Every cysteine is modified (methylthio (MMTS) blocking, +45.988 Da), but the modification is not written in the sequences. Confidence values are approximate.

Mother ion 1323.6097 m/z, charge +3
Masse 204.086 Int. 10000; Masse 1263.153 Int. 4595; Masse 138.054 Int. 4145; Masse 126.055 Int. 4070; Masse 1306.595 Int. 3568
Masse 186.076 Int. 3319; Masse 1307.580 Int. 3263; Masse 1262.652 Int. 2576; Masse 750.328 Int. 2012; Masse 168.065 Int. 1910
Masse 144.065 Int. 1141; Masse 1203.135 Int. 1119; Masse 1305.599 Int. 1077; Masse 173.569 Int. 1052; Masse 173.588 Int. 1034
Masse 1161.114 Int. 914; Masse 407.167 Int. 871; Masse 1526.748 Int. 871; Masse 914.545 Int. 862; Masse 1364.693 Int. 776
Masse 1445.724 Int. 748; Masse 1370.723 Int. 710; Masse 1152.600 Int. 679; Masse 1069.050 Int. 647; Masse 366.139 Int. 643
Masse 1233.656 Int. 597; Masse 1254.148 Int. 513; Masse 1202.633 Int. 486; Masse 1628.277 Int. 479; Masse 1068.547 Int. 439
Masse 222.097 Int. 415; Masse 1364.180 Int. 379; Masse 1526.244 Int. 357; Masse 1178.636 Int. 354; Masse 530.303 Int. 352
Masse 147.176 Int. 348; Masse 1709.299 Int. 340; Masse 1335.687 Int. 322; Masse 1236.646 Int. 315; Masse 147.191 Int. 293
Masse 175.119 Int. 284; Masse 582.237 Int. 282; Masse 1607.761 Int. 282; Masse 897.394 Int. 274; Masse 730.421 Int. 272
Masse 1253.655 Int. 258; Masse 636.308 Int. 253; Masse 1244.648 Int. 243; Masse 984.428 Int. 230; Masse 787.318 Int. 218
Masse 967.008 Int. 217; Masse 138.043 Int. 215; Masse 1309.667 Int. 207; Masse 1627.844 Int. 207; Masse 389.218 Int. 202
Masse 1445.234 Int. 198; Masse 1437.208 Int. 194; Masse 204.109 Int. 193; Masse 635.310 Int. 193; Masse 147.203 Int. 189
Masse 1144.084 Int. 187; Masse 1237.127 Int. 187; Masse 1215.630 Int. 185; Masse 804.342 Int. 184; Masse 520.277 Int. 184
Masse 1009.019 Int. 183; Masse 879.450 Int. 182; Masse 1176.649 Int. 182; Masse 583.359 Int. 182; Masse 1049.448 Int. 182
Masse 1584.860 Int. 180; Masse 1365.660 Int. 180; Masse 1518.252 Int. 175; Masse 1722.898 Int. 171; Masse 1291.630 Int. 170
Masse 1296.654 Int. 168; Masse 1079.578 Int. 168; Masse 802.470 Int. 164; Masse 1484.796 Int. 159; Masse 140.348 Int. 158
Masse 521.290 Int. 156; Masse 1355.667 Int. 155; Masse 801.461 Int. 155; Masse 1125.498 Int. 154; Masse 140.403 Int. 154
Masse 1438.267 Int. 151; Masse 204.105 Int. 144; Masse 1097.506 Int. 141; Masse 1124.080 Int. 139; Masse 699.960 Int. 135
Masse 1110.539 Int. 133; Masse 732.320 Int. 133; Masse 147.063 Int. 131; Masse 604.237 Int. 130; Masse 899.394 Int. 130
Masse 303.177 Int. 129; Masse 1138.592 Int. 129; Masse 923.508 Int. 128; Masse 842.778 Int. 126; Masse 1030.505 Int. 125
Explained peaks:
mz,ion
175.12,y1
303.18,y2
530.30,y4
730.42,y6
801.46,y7
914.55,y8
1176.65,y10
1233.66,y11
1370.72,y12
1584.86,y14
967.01,y17²⁺
389.22,b3
1215.63,y11-H2O
138.05,HexNAc fragment
144.07,HexNAc fragment
168.07,HexNAc-2H2O
186.08,HexNAc-H2O
204.09,HexNAc
366.14,HexHexNAc
1161.11,Y0²⁺
1262.65,Y1²⁺
1335.69,Y1+Fuc²⁺
1364.18,Y2²⁺
1437.21,Y2+Fuc²⁺
1445.23,Y3²⁺
1526.24,Y4²⁺
1263.15,Y1²⁺+i
1526.75,Y4²⁺+i
Rank 1: LFQPN(HexNAc5Hex3Fuc1)HTIHGFDLASINIQR - very likely, 90%
Mods: an N-glycan of composition HexNAc5Hex3Fuc1 on N5 | Calculated monoisotopic mass: 3967.8209 Da | Mass error: -3.4 ppm | Explained intensity: 52% | Backbone bonds with an ion: 11 of 19 | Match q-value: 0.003 | Protein match: Lactoperoxidase (Lpo, Q5SW46) | Protein positions: 536-555 | Protein's organism: Mus musculus | Stretches of unproven order: L1-Q3, P4-H6, T7-I8, F11-D12, S15-I16, N17-I18

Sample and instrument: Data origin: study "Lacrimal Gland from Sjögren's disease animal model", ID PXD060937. organism=Mus musculus. Lacrimal glands lysed in 8 M urea buffer, sonicated; 200 µg protein digested with trypsin/Lys-C on S-Trap; nanoLC (C18, 120 min gradient) on Orbitrap Fusion, DDA top-20 HCD, label-free quantitation. Sample conditions: material: lacrimal gland; strain: NOR/LtJ (NOD-derived); health: Sjögren's disease model (dry eye); time: 38 weeks of age; extract: urea lysate, S-Trap tryptic digest. For digestion, trypsin was used. Run on Orbitrap Fusion ETD, fragmented with HCD.